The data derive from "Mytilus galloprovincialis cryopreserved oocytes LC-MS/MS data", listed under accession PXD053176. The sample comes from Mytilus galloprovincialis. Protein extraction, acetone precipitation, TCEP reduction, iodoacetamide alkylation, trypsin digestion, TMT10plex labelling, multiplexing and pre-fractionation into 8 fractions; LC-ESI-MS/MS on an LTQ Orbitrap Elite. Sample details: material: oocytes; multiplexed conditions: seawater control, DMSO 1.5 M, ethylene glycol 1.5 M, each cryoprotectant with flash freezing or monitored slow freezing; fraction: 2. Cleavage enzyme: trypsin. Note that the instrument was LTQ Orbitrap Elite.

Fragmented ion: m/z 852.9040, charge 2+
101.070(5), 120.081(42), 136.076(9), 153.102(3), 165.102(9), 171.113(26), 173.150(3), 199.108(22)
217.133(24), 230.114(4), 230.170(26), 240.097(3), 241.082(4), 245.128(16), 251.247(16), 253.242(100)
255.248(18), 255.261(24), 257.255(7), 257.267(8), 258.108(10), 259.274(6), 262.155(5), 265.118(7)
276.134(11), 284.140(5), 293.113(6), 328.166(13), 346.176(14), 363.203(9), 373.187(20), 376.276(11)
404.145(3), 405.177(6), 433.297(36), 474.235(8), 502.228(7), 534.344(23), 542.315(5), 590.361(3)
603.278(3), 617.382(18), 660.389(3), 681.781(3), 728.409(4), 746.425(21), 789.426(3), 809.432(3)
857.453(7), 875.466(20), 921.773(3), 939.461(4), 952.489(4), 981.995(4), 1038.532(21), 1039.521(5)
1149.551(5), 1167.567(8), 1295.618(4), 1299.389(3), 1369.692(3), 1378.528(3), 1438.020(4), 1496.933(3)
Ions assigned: 376.28 = y1; 433.30 = y2; 534.34 = y3; 939.46 = y6; 199.11 = b2; 346.18 = b3; 474.24 = b4; 603.28 = b5; 617.38 = y4-CH4SO; 746.43 = y5-CH4SO; 875.47 = y6-CH4SO; 1038.53 = y7-CH4SO; 1167.57 = y8-CH4SO; 328.17 = b3-H2O; 171.11 = a2; 373.19 = internal-PFQ; 405.18 = internal-FQE; 502.23 = internal-PFQE; 101.07 = immonium Q; 120.08 = immonium F; 136.08 = immonium Y; 230.17 = cleaved tag
Assignment: TPFQEYEEM[Oxidation]TGK[TMT6plex]
How sure: 0.99
Mods: oxidation on M9 and a TMT 6/10/11-plex tag on K12; Molecular formula: C72[13C]4H114N15[15N]O26S; Theoretical neutral mass: 1703.7915 Da; Precursor mass error: +1.1 ppm; Cleavages seen: 8 of 11; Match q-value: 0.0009; Neutral mass: 1703.793 Da; Order not shown by the fragments: T1-P2, E7-M9